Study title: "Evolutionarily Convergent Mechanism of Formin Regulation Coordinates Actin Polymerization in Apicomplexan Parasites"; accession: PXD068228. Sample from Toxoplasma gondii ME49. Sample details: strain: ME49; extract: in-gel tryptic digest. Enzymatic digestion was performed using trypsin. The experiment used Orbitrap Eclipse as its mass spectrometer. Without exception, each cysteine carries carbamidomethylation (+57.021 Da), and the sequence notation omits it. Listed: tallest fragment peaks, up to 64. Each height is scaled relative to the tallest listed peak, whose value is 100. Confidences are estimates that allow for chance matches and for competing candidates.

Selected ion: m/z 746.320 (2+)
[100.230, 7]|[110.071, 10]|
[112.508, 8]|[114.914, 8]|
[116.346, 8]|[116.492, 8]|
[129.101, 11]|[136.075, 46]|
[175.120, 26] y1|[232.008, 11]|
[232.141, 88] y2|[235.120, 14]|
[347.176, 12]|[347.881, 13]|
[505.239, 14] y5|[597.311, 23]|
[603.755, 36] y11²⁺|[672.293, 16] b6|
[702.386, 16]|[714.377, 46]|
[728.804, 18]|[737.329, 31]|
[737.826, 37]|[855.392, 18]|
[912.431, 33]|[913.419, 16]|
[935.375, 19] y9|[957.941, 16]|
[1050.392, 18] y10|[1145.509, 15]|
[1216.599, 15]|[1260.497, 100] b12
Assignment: GLDRDDEGESADGR (prob. 99%)
Modifications: none | Calculated mass: 1490.6233 Da | Cleavages seen: 7 of 13 | Measured neutral mass: 1490.625 Da | Stretches of unproven order: G1-D3, E7-E9, S10-D12